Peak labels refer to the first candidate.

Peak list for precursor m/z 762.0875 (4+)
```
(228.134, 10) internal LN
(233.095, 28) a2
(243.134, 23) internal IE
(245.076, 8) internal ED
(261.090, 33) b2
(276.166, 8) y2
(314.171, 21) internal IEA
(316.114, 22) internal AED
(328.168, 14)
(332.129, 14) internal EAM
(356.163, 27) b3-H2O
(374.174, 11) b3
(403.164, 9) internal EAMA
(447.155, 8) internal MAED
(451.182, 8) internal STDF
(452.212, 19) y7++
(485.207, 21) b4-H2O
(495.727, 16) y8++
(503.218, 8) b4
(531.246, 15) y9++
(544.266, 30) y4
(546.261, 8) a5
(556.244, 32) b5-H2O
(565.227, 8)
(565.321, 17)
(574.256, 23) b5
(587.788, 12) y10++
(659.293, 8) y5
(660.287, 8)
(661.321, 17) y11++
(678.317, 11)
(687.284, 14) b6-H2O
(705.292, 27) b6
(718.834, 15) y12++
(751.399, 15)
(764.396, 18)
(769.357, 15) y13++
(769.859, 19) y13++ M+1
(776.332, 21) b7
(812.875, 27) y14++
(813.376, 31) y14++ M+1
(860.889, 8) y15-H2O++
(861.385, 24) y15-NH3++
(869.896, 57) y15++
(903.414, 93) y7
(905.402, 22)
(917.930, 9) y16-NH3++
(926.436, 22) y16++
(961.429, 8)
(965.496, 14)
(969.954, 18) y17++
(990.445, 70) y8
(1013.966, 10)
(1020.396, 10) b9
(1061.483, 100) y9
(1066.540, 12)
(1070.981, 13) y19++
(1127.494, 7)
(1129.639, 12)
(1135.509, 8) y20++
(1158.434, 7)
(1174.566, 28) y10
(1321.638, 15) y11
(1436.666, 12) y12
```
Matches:
1) EMIEAMAEDSSLNSTDFIASPFDHMTR (99%)
Elemental formula: C128H197N33O47S3
Calculated monoisotopic mass: 3044.3202 Da
Precursor error: +0.2 ppm
Bond coverage: 22 of 26
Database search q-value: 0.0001
Protein: Allophycocyanin subunit beta-18 (apcF, P74551)
Location: 136-162
Taxon: Synechocystis sp.
Precursor neutral mass: 3044.321 Da
Residues the ladder does not order: E1-M2, P21-F22, H24-M25, T26-R27

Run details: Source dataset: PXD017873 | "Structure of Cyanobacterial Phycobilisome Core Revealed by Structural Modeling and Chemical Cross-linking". This sample is of Synechocystis sp. PCC 6803 substr. GT-S origin. The study aims to model the structure of the cyanobacterial phycobilisome core and its coupling to the photosystems. Isolated phycobilisome core preparations were cross-linked with an isotope-coded cross-linker, and the cross-links were identified by mass spectrometry. The cross-link restraints were combined with homology modeling. Conditions of this sample: treatment: BS3 chemical cross-linking. The protease here was trypsin. Spectra from Q Exactive HF.